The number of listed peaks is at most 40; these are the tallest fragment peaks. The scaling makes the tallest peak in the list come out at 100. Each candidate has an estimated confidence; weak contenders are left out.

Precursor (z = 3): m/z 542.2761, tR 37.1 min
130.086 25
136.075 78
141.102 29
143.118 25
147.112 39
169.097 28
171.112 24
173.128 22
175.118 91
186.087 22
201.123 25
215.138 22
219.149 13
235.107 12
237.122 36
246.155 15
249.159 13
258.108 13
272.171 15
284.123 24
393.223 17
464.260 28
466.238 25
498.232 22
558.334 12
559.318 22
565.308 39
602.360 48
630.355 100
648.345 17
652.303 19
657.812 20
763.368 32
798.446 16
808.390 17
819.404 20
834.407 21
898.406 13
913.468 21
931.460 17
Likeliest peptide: RTTVTAPADM(ox)TAFAR (prob. 99%)
PTMs: oxidation on M10
Formula: C68H113N21O23S
Calculated mass: 1623.8039 Da
Share of listed intensity explained: 50%
Precursor neutral mass: 1623.806 Da
What each peak is:
* 175.118 = y(1)+
* 246.155 = y(2)+
* 393.223 = y(3)+
* 464.260 = y(4)+
* 565.308 = y(5)+
* 898.406 = y(8)+
* 498.232 = y(9)++
* 559.318 = b(5)+
* 630.355 = b(6)+
* 798.446 = b(8)+
* 913.468 = b(9)+
* 648.345 = y(6)-CH4SO+
* 763.368 = y(7)-CH4SO+
* 834.407 = y(8)-CH4SO+
* 931.460 = y(9)-CH4SO+
* 602.360 = a(6)+
* 284.123 = int. PAD

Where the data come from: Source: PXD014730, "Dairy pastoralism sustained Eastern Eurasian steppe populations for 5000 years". Experimental condition: organism: Homo sapiens (ancient); material: dental calculus; extract: demineralized, SP3 protein extraction. Digestion of the proteins employed trypsin. Spectra from Q Exactive.